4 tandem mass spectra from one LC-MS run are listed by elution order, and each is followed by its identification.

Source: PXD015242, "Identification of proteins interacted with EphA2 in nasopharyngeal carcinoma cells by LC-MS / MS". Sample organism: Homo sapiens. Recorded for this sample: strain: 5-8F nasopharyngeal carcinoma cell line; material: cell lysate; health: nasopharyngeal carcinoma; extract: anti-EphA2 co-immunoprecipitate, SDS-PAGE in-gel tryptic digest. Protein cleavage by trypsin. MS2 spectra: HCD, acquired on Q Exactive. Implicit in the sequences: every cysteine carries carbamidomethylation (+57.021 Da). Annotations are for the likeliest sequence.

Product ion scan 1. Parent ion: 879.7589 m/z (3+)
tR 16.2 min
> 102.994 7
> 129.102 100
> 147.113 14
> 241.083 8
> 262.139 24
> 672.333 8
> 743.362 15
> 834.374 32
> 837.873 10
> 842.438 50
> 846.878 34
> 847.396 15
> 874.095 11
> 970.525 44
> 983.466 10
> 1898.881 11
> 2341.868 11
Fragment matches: y1 147.11, y2 262.14, y8 983.47, y14^2+ 834.37, b6 672.33, b7 743.36, b8 842.44, b9 970.53, y1-H2O 129.10, precursor-NH3^3+ 874.10
Top candidate: ADRETVAVKPTENNEEEFTSKDK (confidence 90%)
Elemental formula: C110H177N31O44 | Calculated mass: 2636.2566 Da | Backbone bonds with an ion: 7 of 22 | Neutral mass: 2636.255 Da

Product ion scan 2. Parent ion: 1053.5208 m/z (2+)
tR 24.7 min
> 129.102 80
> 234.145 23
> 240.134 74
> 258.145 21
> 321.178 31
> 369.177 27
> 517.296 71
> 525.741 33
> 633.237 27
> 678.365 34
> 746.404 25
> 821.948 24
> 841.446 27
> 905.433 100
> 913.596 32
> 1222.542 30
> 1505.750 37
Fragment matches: y2 234.15, y3 321.18, y5 517.30, y9 905.43, y12 1222.54, y15 1505.75, b2 258.15, y1-H2O 129.10, y9-CH4SO 841.45, b2-H2O 240.13, b3-H2O 369.18
Top candidate: EKEVDGLLTSEPM(ox)GSPVSSK (confidence 90%)
Elemental formula: C88H148N22O35S | Calculated mass: 2105.0198 Da | Backbone bonds with an ion: 7 of 19 | Neutral mass: 2105.027 Da

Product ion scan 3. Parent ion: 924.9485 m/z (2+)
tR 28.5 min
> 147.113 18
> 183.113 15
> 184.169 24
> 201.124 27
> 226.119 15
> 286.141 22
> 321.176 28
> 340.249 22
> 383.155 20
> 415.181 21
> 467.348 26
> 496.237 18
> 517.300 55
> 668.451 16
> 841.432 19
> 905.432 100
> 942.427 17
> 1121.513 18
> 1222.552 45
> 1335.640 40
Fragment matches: y1 147.11, y3 321.18, y5 517.30, y9 905.43, y11 1121.51, y12 1222.55, y13 1335.64, b4-H2O 383.16, b5-H2O 496.24, a2 201.12, int. DGL 286.14, int. TSEP 415.18
Top candidate: EVDGLLTSEPM(ox)GSPVSSK (confidence 90%)
Elemental formula: C77H129N19O31S | Calculated mass: 1847.8823 Da | Backbone bonds with an ion: 7 of 17 | Neutral mass: 1847.882 Da

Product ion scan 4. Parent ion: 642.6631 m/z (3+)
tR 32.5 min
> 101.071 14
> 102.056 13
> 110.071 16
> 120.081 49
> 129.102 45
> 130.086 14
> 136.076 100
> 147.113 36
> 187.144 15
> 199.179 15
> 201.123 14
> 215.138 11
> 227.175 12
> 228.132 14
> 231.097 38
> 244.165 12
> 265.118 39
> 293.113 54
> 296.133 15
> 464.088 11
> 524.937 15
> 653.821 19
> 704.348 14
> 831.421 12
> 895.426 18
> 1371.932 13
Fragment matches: y1 147.11, y8 895.43, y12^2+ 653.82, y13^2+ 704.35, b2 293.11, b7 831.42, y1-H2O 129.10, y1-NH3 130.09, a2 265.12, int. LT-CO 187.14, int. IL-CO 199.18, int. SI 201.12, int. LT 215.14, int. IL 227.18, immonium E 102.06, immonium F 120.08, immonium Y 136.08
Top candidate: YEILTPNSIPKGFM(ox)DGK (confidence 90%)
Elemental formula: C87H136N20O27S | Calculated mass: 1924.9605 Da | Backbone bonds with an ion: 6 of 16 | Neutral mass: 1924.967 Da